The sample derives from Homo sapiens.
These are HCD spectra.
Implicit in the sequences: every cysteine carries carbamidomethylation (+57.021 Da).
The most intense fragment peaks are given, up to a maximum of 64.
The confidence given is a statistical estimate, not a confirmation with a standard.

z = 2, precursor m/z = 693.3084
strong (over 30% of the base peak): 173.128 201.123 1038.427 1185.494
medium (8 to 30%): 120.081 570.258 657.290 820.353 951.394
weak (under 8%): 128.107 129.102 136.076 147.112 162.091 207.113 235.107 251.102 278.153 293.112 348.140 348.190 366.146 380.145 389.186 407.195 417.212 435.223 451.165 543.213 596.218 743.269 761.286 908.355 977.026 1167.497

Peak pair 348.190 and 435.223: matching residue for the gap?
It works out to 87.033, which fits serine (S) (residue mass 87.032).

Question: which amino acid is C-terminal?
Lysine (K)

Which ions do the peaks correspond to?
147.112 y1 +K
278.153 y2 +M
407.195 y3 +E
570.258 y4 +Y
657.290 y5 +S
820.353 y6 +Y
951.394 y7 +M
1038.427 y8 +S
1185.494 y9 +F
201.123 b2 +TV
348.190 b3 +F
435.223 b4 +S
129.102 y1-H2O
389.186 y3-H2O
417.212 b4-H2O
173.128 a2
207.113 int(FS-CO)
235.107 int(FS)
251.102 int(YS)
293.112 int(YE)
348.140 int(FSM-H2O)
366.146 int(FSM)
380.145 int(SYE)
120.081 imm. F
136.076 imm. Y

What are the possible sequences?
1. TVFSMYSYEMK: very strong, 99%

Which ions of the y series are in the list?
y1, y2, y3, y4, y5, y6, y7, y8 and y9.

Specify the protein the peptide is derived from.
Complement C1q tumor necrosis factor-related protein 3 (C1QTNF3, Q9BXJ4), residues 188 to 198.

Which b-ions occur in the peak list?
b2, b3 and b4.